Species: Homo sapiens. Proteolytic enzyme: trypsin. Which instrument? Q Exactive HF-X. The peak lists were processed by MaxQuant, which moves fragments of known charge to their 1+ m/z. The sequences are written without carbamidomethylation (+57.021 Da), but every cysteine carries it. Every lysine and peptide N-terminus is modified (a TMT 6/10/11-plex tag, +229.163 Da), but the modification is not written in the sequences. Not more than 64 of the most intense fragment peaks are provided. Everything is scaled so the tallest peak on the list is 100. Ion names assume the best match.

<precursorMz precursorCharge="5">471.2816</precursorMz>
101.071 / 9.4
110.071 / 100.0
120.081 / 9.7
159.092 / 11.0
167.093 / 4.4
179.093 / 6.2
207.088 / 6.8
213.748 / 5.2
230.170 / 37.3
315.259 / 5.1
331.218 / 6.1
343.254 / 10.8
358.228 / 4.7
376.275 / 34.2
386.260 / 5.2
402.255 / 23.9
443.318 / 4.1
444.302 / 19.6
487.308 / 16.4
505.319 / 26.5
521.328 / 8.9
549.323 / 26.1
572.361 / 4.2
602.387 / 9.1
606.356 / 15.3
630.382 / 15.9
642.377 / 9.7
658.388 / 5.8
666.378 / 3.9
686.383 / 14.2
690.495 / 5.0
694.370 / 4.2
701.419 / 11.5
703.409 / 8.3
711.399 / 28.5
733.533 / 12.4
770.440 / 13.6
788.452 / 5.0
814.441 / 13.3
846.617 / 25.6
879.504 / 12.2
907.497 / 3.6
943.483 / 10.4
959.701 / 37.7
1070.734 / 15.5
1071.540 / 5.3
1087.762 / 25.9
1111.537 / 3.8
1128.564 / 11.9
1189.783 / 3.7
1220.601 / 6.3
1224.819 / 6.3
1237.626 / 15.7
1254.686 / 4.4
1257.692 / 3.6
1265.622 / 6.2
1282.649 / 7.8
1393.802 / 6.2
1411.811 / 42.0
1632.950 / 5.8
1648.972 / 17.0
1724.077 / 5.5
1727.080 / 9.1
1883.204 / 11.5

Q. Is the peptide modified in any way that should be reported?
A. No.

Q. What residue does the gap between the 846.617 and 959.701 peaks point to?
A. The spacing comes out at 113.084. That corresponds to leucine or isoleucine (L/I), residue mass 113.084.

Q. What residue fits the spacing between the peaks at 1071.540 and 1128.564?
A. Observed difference: 57.024. Matching residue: glycine (G). Residue mass: 57.021.

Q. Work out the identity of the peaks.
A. {"376.275": "y1+ +K", "733.533": "y2+ +K", "846.617": "y3+ +L", "959.701": "y4+ +L", "1087.762": "y5+ +Q", "1224.819": "y6+ +H", "331.218": "b1+ +T", "402.255": "b2+ +A", "549.323": "b3+ +F", "686.383": "b4+ +H", "814.441": "b5+ +Q", "943.483": "b6+ +E", "1071.540": "b7+ +Q", "1128.564": "b8+ +G", "1265.622": "b9+ +H", "1070.734": "y5-NH3+", "1111.537": "b8-NH3+", "521.328": "a3+", "658.388": "a4+", "1237.626": "a9+", "101.071": "imm(Q)", "110.071": "imm(H)", "120.081": "imm(F)", "230.170": "tag ion"}

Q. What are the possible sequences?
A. TAFHQEQGHQLLKK (secure)

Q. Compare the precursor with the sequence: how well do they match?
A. Calculated m/z: 471.2809; error: +1.4 ppm.

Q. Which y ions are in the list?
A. y1, y2, y3, y4, y5 and y6.